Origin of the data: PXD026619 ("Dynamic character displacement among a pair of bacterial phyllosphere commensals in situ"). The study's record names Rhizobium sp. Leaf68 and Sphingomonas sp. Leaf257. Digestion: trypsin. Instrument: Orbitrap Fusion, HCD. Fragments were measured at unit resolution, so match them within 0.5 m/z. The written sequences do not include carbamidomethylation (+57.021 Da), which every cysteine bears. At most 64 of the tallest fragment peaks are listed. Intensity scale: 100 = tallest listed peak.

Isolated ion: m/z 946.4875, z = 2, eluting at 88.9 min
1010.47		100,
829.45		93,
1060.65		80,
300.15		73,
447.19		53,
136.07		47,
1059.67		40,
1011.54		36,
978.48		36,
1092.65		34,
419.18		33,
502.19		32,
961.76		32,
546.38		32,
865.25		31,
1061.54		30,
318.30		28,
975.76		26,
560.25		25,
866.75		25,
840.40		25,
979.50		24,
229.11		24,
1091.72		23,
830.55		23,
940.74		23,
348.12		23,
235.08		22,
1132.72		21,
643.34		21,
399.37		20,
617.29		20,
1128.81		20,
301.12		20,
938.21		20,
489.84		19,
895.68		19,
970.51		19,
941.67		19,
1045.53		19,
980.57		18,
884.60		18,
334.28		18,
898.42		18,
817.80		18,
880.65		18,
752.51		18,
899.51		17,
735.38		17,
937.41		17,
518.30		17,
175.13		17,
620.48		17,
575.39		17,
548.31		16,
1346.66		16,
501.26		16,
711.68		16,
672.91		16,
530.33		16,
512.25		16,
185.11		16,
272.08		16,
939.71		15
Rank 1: VEAFVLTSTDPDDLTLR
Confidence in the match: 99%
Modified residues: none
Chemical formula: C83H134N20O30
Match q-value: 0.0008
Fragment assignments: [(175.13, "y1"), (229.11, "b2"), (272.08, "a3"), (300.15, "b3"), (419.18, "a4"), (447.19, "b4"), (502.19, "y4"), (518.30, "a5"), (546.38, "b5"), (617.29, "y5 or y11^2"), (829.45, "y7"), (830.55, "y7 M+1"), (937.41, "p-H2O^2"), (1045.53, "y9"), (1346.66, "y12")]